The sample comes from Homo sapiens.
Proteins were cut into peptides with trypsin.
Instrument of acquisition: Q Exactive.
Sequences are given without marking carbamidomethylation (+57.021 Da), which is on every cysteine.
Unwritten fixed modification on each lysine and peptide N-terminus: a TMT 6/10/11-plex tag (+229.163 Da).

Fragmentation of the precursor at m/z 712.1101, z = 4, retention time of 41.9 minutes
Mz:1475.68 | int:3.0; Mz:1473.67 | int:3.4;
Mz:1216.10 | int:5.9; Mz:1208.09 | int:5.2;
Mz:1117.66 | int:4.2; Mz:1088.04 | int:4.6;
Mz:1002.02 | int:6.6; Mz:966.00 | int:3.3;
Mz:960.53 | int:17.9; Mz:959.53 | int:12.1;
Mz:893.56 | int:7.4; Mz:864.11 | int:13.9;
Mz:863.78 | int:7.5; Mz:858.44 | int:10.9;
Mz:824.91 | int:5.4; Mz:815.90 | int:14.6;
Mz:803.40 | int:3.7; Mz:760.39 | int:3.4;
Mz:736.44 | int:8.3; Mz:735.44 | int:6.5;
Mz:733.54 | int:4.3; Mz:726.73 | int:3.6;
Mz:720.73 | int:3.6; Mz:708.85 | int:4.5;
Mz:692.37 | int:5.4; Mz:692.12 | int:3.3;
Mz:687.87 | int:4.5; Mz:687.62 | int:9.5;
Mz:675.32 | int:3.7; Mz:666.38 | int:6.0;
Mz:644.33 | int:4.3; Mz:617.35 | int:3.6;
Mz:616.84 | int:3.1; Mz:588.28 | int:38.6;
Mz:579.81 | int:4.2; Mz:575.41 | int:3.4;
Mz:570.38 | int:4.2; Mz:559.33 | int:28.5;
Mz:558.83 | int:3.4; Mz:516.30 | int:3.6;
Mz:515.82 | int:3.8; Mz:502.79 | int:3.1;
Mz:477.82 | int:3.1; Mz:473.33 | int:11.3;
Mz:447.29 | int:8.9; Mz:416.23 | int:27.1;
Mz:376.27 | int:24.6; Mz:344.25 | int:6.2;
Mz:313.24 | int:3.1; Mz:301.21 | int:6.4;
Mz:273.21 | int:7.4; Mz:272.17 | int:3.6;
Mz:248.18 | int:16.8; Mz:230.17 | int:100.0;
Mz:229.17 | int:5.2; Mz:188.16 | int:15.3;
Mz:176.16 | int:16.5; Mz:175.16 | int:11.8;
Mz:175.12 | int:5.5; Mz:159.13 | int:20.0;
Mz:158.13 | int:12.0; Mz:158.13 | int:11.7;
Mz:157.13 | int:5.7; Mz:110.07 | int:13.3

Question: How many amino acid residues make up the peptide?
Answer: 17 residues in total.

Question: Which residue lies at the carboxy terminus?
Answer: Lysine (K)

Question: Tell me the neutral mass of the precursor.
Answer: (m/z − 1.00728) × 4 = 2844.411 Da.

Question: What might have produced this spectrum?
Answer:
1. ADGDSKGS(ph)EEVDSHCKK, 98%

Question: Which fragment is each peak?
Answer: 110.07 [imm. H], 230.17 [intact tag], 273.21 [a1], 301.21 [b1], 376.27 [y1], 416.23 [b2], 447.29 [y3++], 515.82 [y4++], 559.33 [y5++], 579.81 [b8-H3PO4++], 588.28 [b4], 616.84 [y6++], 617.35 [internal GDSK], 644.33 [b9-H3PO4++], 666.38 [y7++], 675.32 [b5], 687.62 [parent-H3PO4++++], 687.87 [parent-H3PO4++++ M+1], 708.85 [b10-H3PO4++], 733.54 [y2], 815.90 [b12-H3PO4++], 858.44 [y11-H3PO4++], 893.56 [y3], 1117.66 [y5]

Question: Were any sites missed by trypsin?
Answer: The enzyme failed to cut after K6 and K16, giving a count of 2.

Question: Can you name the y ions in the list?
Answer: y1, y2, y3, y4, y5, y6 and y7.

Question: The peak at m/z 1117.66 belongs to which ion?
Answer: m/z: 1117.66 | Ion: y5 | Description: the last 5 residues (SHCKK), charge 1+

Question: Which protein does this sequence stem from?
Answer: Ribosomal biogenesis protein LAS1L (LAS1L, Q9Y4W2), residues 242 to 258.